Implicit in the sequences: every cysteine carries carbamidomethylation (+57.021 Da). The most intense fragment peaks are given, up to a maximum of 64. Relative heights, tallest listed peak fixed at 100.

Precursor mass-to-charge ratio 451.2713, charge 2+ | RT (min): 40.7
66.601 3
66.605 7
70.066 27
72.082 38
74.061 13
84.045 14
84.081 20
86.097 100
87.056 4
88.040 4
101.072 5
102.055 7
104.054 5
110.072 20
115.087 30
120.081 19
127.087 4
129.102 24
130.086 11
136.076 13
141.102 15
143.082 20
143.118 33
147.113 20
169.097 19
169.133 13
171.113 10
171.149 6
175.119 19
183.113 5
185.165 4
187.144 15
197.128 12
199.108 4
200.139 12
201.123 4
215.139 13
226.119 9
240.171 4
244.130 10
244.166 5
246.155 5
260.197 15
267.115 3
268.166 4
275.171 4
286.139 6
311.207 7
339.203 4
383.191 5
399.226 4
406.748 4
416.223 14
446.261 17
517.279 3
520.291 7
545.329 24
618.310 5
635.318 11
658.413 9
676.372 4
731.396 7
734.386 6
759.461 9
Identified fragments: {"86.097": "Imm-L/I", "72.082": "Imm-V", "115.087": "a2", "545.329": "y5", "129.102": "y1-18", "147.113": "y1", "143.082": "b2", "84.081": "Imm-K-17", "446.261": "y4", "187.144": "internal-TL-28", "260.197": "y2", "84.045": "Imm-E-18", "215.139": "internal-TL", "74.061": "Imm-T", "197.128": "internal-TL-18", "130.086": "y1-17", "244.130": "b3", "226.119": "b3-18", "759.461": "y7", "658.413": "y6", "102.055": "Imm-E", "286.139": "internal-VGE", "406.748": "y8-18^2", "399.226": "internal-LVGE", "339.203": "b4-18"}
Ranked matches:
1) AATLVGELK (almost certain)
Modifications: none; Molecular formula: C40H72N10O13; Theoretical neutral mass: 900.5280 Da; Matched intensity: 56%; Backbone bonds with an ion: 6 of 8; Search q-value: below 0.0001; Protein match: SocA oxidoreductase, short chain dehydrogenase/reductase family (socA, Q1D1W3); Location: 46-54; Precursor neutral mass: 900.528 Da; Residues whose order the peaks leave open: G6-E7

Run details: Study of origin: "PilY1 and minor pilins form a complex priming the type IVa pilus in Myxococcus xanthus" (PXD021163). Sample source (organism): Myxococcus xanthus DK 1622. Experimental condition: strain: DK1622 derivative. Digestion was done with trypsin. The measurements were made on Q Exactive.